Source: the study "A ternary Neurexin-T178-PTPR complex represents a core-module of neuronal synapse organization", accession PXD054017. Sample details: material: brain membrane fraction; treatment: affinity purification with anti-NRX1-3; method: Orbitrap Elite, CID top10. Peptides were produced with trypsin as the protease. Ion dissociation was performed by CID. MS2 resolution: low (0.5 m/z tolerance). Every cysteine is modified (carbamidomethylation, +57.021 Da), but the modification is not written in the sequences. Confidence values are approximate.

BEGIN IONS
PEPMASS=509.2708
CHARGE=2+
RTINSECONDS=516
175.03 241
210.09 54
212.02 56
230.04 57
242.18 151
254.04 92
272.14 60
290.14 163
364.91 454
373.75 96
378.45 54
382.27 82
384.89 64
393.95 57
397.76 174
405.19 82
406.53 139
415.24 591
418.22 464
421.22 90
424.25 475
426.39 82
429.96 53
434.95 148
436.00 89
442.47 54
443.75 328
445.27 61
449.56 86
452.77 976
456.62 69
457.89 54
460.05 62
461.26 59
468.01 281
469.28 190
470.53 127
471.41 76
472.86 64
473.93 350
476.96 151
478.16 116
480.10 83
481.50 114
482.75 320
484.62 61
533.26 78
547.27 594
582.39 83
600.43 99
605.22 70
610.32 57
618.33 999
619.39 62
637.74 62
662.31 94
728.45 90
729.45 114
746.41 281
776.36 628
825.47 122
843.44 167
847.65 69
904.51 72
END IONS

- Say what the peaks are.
  175.03,y1
290.14,y2
418.22,y3
547.27,y4
618.33,y5
746.41,y6
373.75,y6++
424.25,y7++
904.51,y8
452.77,y8++
728.45,b7
843.44,b8
382.27,b4-H2O
825.47,b8-H2O
364.91,b7++ or y6-H2O++
619.39,y5 iso1

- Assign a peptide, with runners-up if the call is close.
  #1 LGTQAEKDR | very strong

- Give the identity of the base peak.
  Peak at m/z 618.33, assigned y5: the last 5 residues (AEKDR), charge 1+.

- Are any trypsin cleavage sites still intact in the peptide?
  1, C-terminal to K7.

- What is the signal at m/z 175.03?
  m/z 175.03: y1, the last residue (R), charge 1+.

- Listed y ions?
  y1, y2, y3, y4, y5, y6, y7 and y8.